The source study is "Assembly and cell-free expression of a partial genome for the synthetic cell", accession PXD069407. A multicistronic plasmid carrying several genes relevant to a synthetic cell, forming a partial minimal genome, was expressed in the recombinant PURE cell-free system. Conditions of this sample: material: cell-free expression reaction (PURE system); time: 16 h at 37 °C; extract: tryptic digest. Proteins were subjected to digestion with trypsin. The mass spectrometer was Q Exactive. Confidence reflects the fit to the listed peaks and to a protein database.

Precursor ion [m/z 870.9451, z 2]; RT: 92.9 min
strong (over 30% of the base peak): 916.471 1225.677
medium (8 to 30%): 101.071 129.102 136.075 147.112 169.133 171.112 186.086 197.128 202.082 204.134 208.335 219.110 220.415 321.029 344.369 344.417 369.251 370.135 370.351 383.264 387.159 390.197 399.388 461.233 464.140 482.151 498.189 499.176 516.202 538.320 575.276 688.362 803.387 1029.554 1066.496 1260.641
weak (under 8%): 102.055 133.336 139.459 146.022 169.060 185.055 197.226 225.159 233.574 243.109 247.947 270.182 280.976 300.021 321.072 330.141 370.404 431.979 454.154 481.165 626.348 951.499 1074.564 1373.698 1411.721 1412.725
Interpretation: SNQGEPVILDINADAGK (prob. 99%)
Elemental formula: C73H121N21O28
Theoretical neutral mass: 1739.8690 Da
Mass error: +3.8 ppm
Explained intensity: 60%
Protein: Septum site-determining protein MinD (minD, P0AEZ5)
Residues: 221-237
Precursor neutral mass: 1739.876 Da
Specificity: one end was not made by the enzyme
Order taken from the database: S1-N2, P6-V7, D14-A15
Marked peaks:
101.071  Imm-Q
102.055  Imm-E
129.102  y1-H2O
147.112  y1
169.133  int(PV-CO)
185.055  b2-NH3
186.086  int(QG)
197.128  int(PV)
202.082  b2
204.134  y2
243.109  int(NQ)
330.141  b3
370.135  b4-NH3
387.159  b4
390.197  y4
461.233  y5
498.189  b5-H2O
499.176  b5-NH3
516.202  b5
538.320  int(PVILD)
575.276  y6
688.362  y7
803.387  y8
916.471  y9
1029.554  y10
1225.677  y12
1411.721  y14
1412.725  y14 iso1